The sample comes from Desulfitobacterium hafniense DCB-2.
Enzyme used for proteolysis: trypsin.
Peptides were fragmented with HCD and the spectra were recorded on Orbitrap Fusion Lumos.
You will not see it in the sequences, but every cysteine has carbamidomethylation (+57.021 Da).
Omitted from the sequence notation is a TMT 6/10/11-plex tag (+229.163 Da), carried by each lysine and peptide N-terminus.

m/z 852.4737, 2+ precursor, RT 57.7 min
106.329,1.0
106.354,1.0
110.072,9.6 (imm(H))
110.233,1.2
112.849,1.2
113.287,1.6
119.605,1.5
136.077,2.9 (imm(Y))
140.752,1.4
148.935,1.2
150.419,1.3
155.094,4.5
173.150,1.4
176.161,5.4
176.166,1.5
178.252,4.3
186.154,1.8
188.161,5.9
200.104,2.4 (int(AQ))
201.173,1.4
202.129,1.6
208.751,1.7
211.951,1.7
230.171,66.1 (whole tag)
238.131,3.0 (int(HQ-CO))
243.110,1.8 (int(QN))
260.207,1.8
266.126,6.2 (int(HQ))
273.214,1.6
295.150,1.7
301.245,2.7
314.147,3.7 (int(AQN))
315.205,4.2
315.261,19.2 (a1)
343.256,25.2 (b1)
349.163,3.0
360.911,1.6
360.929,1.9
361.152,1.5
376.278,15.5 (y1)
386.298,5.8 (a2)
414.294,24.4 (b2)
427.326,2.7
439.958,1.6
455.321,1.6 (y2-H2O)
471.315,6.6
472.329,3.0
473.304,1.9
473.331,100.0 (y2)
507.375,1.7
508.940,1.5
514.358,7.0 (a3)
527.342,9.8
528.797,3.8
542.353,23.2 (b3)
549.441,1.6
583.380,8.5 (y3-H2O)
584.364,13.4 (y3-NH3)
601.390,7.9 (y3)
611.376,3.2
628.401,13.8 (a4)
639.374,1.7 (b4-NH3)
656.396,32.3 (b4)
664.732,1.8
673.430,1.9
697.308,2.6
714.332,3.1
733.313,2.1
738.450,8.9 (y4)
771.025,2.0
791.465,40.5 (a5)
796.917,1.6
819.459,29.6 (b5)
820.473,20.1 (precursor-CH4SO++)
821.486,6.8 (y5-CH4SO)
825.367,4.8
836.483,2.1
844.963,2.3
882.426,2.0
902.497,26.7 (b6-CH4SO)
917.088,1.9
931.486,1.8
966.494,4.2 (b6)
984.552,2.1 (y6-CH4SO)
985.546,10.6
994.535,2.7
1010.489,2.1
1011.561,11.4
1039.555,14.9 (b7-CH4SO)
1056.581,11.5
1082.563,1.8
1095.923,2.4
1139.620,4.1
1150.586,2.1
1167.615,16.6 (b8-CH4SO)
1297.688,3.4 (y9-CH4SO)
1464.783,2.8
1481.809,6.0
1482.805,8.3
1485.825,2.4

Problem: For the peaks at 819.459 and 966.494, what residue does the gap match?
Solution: The gap equals 147.035 and corresponds to methionine (M) with oxidation, which has a residue mass of 147.035.

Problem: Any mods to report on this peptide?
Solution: Yes. Mods: oxidation on M6.

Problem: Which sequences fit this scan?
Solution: LAQNYM(+15.99)HQPK
Assignment confidence: very strong

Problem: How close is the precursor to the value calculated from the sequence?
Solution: Compared with the calculated m/z (852.4688), the error amounts to +5.7 ppm.

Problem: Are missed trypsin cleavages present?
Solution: No site was missed.